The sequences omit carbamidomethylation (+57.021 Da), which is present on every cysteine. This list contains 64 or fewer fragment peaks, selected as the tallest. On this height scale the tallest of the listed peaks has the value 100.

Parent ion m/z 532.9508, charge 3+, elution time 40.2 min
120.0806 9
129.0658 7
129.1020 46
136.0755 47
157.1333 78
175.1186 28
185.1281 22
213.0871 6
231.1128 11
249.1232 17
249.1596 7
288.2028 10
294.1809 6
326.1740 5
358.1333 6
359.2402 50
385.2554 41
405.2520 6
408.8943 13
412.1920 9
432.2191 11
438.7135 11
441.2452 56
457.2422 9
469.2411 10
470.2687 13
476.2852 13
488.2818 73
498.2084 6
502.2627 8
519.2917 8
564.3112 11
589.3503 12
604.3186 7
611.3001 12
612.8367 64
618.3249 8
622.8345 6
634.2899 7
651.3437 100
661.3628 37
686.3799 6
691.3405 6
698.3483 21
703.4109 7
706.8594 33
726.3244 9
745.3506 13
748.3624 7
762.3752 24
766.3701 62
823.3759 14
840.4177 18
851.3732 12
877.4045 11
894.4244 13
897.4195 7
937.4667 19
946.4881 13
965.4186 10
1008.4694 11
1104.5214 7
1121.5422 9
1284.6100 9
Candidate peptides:
  AIKYLNQDYEALR: 0.99
Mods: none | Precursor error: -0.1 ppm | Cleavages seen: 11 of 12 | Residues whose order the peaks leave open: A1-I2
Peak identities: immonium Y (136.08); a2 (157.13); y1 (175.12); b2 (185.13); y2 (288.20); y5^2 (326.17); internal-NQD (358.13); y3 (359.24); y7-H2O^2 (438.71); y4-H2O (470.27); b4 (476.29); y4 (488.28); internal-KYLN (519.29); y5 (651.34); b6-NH3 (686.38); y11-NH3^2 (698.35); b6 (703.41); y11^2 (706.86); y6-H2O (748.36); y6 (766.37); y7-NH3 (877.40); y7 (894.42); b8 (946.49); y8 (1008.47); y9-NH3 (1104.52); y9 (1121.54); y10 (1284.61)

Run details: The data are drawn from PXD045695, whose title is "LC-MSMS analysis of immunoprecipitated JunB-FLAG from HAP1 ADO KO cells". Taxon: Homo sapiens. The sample: strain: HAP1; material: cells; genotype: ADO knockout, transfected with JUNB-FLAG plasmid; health: chronic myelogenous leukemia derived cell line; treatment: non-targeting control siRNA; dose: 25 nM siRNA; medium: IMDM; extract: JUNB-FLAG immunoprecipitation (Flag-Trap), Arg-C digest. MS2 spectra: HCD, acquired on Orbitrap Eclipse.